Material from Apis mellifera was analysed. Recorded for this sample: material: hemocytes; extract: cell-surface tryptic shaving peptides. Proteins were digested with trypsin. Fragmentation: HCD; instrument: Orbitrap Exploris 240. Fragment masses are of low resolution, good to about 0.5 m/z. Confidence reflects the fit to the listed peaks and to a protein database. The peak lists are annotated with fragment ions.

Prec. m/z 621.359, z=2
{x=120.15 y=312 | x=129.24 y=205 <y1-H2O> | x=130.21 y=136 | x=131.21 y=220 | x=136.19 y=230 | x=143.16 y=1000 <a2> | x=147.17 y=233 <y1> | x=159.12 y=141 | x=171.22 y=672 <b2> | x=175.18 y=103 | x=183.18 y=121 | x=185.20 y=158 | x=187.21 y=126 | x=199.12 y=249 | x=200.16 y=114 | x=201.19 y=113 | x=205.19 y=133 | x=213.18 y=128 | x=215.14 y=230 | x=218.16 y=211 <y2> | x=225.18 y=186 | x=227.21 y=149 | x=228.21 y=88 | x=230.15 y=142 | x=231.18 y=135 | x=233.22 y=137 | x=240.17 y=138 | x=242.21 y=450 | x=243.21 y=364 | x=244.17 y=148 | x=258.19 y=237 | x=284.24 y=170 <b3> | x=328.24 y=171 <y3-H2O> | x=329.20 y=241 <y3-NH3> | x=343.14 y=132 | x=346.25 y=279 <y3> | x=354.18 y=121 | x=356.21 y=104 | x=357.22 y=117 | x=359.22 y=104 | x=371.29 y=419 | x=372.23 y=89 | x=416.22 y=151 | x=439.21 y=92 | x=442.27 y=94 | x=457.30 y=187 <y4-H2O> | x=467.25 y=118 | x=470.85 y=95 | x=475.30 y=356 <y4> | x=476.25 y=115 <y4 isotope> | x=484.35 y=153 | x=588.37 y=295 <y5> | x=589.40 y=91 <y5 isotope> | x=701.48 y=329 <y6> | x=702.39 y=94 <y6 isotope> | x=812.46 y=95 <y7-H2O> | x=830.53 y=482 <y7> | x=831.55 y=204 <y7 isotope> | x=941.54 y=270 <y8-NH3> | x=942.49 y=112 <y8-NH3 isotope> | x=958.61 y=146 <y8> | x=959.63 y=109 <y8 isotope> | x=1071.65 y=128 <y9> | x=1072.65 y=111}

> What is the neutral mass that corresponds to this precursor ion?
Using (m/z − 1.00728) × 2, the mass is 1240.703 Da.

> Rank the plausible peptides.
1) AVLQELIEQAK	near certain

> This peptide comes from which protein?
long-chain-fatty-acid--CoA ligase (409515, A0A7M7GPZ1), residues 653 to 663.

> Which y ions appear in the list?
y1, y2, y3, y4, y5, y6, y7, y8 and y9.

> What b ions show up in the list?
b2 and b3.

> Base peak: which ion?
Ion: a2. m/z: 143.16. Corresponds to the first 2 residues (AV), charge 1+, minus CO.